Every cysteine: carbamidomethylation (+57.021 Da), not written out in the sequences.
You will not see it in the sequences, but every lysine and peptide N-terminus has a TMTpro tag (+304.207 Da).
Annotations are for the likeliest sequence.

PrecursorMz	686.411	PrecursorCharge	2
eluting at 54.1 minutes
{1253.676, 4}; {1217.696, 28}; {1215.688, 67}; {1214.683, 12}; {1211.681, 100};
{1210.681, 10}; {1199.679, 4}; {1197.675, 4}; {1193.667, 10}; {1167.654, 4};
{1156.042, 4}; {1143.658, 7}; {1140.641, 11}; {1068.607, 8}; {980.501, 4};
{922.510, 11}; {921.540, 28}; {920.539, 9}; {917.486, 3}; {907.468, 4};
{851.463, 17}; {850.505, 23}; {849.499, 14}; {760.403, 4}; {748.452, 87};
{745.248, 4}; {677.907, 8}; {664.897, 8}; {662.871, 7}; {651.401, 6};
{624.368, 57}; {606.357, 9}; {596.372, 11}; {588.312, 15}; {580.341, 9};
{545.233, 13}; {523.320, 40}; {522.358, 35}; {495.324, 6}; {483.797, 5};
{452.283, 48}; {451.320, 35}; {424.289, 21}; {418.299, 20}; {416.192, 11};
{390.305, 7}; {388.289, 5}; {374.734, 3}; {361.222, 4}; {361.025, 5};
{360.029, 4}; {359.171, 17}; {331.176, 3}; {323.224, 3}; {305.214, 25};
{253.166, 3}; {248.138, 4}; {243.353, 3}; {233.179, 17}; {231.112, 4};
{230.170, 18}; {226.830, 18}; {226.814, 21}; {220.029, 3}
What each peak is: 305.214 (intact tag), 374.734 (y4(2+)), 424.289 (a1), 451.320 (y1), 452.283 (b1), 495.324 (a2), 522.358 (y2), 523.320 (b2), 596.372 (a3), 606.357 (b3-18), 624.368 (b3), 651.401 (y3), 748.452 (y4), 849.499 (y5), 920.539 (y6)
Sequence: FATPEAK (confidence 99%)
Bond coverage: 6 of 6; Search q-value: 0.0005

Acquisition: The proteins were cleaved with trypsin. These spectra were measured on Orbitrap Fusion Lumos.